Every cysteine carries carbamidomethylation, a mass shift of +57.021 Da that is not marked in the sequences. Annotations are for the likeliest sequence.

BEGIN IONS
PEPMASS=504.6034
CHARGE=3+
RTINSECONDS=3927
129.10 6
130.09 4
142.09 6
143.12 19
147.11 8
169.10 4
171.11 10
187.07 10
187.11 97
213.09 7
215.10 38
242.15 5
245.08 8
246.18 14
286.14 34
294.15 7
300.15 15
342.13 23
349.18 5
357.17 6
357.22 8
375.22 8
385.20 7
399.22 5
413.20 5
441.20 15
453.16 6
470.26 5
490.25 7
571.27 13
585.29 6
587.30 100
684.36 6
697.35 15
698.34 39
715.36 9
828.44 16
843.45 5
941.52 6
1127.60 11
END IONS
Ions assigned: 147.11 [y1 +K]; 246.18 [y2 +V]; 375.22 [y3 +E]; 490.25 [y4 +D]; 587.30 [y5 +P]; 294.15 [y5++]; 715.36 [y6 +Q]; 828.44 [y7 +L]; 941.52 [y8 +L]; 1127.60 [y10 +GE]; 215.10 [b2 +DV]; 286.14 [b3 +A]; 571.27 [b6 +VGE]; 684.36 [b7 +L]; 129.10 [y1-H2O]; 130.09 [y1-NH3]; 697.35 [y6-H2O]; 698.34 [y6-NH3]; 349.18 [y6-H2O++]; 187.11 [a2]; 143.12 [internal-VA-CO]; 171.11 [internal-VA]; 187.07 [internal-GE]; 213.09 [internal-PD]; 242.15 [internal-LQ]; 245.08 [internal-DE]; 300.15 [internal-GEL]; 342.13 [internal-PDE]; 399.22 [internal-VGEL]; 441.20 [internal-PDEV]
ID: DVAVGELLQPDEVK (99%)
PTMs: none
Precursor error: +0.3 ppm
Cleavages seen: 11 of 13
Source protein: Protein SDS23 (SMACR_03525, A0A8S9A3Z6)

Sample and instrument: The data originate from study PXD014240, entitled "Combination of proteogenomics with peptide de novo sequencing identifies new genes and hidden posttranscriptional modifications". The sample material stems from Sordaria macrospora. Proteins were proteolysed with trypsin.